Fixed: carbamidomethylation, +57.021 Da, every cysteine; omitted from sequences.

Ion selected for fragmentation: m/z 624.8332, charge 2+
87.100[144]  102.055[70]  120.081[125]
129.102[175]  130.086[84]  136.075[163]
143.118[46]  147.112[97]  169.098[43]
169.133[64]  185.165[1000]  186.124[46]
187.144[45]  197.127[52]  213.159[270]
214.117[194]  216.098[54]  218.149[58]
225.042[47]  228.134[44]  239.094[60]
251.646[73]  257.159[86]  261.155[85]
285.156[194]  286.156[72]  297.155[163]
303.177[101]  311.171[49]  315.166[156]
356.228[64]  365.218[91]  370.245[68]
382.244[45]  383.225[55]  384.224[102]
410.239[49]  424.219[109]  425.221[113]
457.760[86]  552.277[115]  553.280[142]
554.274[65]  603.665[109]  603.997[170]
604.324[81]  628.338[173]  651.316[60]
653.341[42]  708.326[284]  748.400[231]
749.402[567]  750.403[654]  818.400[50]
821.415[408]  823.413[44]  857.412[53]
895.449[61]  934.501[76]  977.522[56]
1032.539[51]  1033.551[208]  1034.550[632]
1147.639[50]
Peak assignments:
147.112 → y1+ +K
218.149 → y2+ +A
365.218 → y3+ +F
651.316 → y6+ +GND
708.326 → y7+ +G
821.415 → y8+ +L
934.501 → y9+ +I
214.117 → b2+ +VN
315.166 → b3+ +T
129.102 → y1-H2O+
130.086 → y1-NH3+
297.155 → b3-H2O+
410.239 → b4-H2O+
186.124 → a2+
228.134 → int. LGG
120.081 → imm(F)
Matches: {"VNTILGGNDFAK": "high, 99%"}
Calculated mass: 1247.6510 Da
Mass error: +0.7 ppm
Matched intensity: 23%
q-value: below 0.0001
Source protein: Probable licABCH operon regulator (BATR1942_17255, A0ABM5M2B9)
Position in protein: 476-487
Protein's organism: Bacillus atrophaeus
Precursor neutral mass: 1247.652 Da

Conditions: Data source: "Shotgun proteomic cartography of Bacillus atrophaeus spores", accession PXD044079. Sample origin: Bacillus atrophaeus ATCC 9372. Shotgun proteomics was used to catalogue the proteome of Bacillus atrophaeus spores, a biological indicator used to test decontamination procedures. Four spore protein samples were analysed. The sample: strain: ATCC 9372; material: spores; extract: SDS-PAGE single band, trypsin digest. Digestion of the proteins employed trypsin. Note that the instrument was Q Exactive HF.